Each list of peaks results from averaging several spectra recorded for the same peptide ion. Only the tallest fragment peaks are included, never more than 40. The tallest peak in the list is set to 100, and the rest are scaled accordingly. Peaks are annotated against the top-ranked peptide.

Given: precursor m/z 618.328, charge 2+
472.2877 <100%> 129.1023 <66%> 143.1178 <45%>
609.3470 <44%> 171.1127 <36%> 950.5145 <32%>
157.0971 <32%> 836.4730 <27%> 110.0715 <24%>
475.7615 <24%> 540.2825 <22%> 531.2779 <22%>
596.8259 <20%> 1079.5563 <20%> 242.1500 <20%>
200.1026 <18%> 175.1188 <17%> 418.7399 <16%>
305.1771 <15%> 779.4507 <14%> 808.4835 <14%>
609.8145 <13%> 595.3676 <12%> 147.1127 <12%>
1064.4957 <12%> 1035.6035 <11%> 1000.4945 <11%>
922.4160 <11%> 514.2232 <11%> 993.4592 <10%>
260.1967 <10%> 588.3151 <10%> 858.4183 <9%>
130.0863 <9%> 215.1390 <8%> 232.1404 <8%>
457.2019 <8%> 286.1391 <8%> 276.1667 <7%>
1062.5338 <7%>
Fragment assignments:
  110.07 imm(H)
  129.10 a1
  143.12 int GL-CO
  157.10 b1
  171.11 int GL
  175.12 y1
  276.17 y2
  286.14 b2
  305.18 y5++
  418.74 y8++
  457.20 b4
  472.29 y4
  475.76 y9++
  514.22 b5
  540.28 y10++
  609.35 y5
  609.81 precursor-NH3++
  779.45 y7
  836.47 y8
  950.51 y9
  1062.53 y10-NH3
  1079.56 y10
Peptide call: [Carbamyl]-IENGGLHPVTR
P(correct): 99%
Lower-ranked matches: -
Mods: carbamylation on the N-terminus
Chemical formula: C52H86N18O17
Theoretical neutral mass: 1234.6418 Da
Matched intensity: 72%
Organism: Escherichia coli

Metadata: Derived from Escherichia coli. Fragmentation = HCD.